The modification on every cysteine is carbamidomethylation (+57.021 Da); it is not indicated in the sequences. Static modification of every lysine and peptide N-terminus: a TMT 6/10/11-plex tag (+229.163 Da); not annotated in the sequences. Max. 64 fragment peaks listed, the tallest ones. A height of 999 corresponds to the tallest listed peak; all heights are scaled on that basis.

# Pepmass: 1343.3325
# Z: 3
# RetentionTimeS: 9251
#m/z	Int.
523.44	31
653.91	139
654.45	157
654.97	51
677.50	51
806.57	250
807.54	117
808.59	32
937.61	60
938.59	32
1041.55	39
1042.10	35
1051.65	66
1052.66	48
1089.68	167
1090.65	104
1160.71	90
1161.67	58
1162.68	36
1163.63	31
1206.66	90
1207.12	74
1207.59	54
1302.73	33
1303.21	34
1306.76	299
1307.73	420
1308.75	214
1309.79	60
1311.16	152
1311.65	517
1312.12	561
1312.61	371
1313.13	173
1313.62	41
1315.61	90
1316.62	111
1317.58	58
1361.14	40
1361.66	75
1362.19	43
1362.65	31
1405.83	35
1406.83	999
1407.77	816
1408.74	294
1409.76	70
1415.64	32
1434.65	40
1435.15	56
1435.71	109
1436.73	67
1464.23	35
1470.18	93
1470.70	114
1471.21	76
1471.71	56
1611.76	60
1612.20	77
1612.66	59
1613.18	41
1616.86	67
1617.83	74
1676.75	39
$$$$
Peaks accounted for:
- 523.44: y2+
- 806.57: y4+
- 937.61: y5+
- 1051.65: y6+
- 1306.76: y9+
- 653.91: y9++
- 1435.71: y10+
- 1041.55: y16++
- 1206.66: y19++
- 1311.65: y21++
- 1361.14: y22++
- 1470.18: y24++
- 677.50: b4+
- 1089.68: b8+
- 1160.71: b9+
- 1307.73: b10+
- 1406.83: b11+
- 1616.86: b13+
- 1611.76: b28++
- 1302.73: y21-H2O++
- 807.54: y4+ iso1
- 938.59: y5+ iso1
- 1052.66: y6+ iso1
- 1090.65: b8+ iso1
- 1161.67: b9+ iso1
- 1308.75: b10+ iso1
- 1407.77: b11+ iso1
- 1436.73: y10+ iso1
- 1617.83: b13+ iso1
Peptide candidates:
  IGYNPDTVAFVPISGWN(deam)GDDMLEPSANMPWFK	85%
PTMs: deamidation on N17
Elemental formula: C180[13C]8H273N39[15N]2O53S2
Precursor error: +4.4 ppm
Backbone bonds with an ion: 13 of 31
From protein: Elongation factor 1-alpha (A0AAA9SJW2)
Residues: 180-211
Organism: Bos taurus
Observed mass: 4026.976 Da

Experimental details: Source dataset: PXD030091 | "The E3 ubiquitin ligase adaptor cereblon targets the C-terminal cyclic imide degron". The study's record names Homo sapiens and Bos taurus. The sample: material: eye lens; extract: tryptic peptides, high-pH reversed-phase fraction; fraction: 4. The proteins were cleaved with trypsin. Instrument and fragmentation method: Orbitrap Fusion Lumos, CID. Fragment masses are of low resolution, good to about 0.5 m/z.